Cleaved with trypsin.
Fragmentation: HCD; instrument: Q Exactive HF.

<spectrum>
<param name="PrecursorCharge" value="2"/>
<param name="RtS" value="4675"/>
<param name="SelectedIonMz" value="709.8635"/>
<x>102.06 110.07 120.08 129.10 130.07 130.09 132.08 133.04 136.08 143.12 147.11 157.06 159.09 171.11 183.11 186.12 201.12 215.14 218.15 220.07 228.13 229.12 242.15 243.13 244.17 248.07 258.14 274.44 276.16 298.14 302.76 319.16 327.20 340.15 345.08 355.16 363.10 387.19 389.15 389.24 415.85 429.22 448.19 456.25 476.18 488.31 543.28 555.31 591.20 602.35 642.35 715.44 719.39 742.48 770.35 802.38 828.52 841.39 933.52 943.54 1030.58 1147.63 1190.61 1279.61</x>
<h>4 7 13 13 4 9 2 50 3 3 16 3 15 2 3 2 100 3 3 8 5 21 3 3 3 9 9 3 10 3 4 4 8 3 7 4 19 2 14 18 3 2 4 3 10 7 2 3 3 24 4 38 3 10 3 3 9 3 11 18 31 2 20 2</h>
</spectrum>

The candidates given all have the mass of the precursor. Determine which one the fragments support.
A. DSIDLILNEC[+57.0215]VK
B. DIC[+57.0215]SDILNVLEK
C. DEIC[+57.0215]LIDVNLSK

B. Matched b and y fragment ions: 1 for A, 14 for B and 1 for C.

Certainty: confident, 99%
Peak assignments:
- 201.12: a2
- 133.04: C(cam) immonium
- 715.44: y6
- 1030.58: y9
- 602.35: y5
- 229.12: b2
- 1190.61: y10
- 363.10: internal C[+57.0215]SD
- 943.54: y8
- 389.24: y3
- 147.11: y1
- 389.15: b3
- 129.10: y1-H2O
- 276.16: y2
- 476.18: b4
- 248.07: internal C[+57.0215]S
- 828.52: y7
- 258.14: y2-H2O
- 130.09: y1-NH3
- 220.07: internal C[+57.0215]S-CO
- 327.20: internal LNV
- 488.31: y4
- 345.08: internal C[+57.0215]SD-H2O
- 228.13: internal LN
- 102.06: E immonium
- 448.19: a4
- 215.14: internal LE-CO
- 456.25: internal DILN
- 243.13: internal LE
- 591.20: b5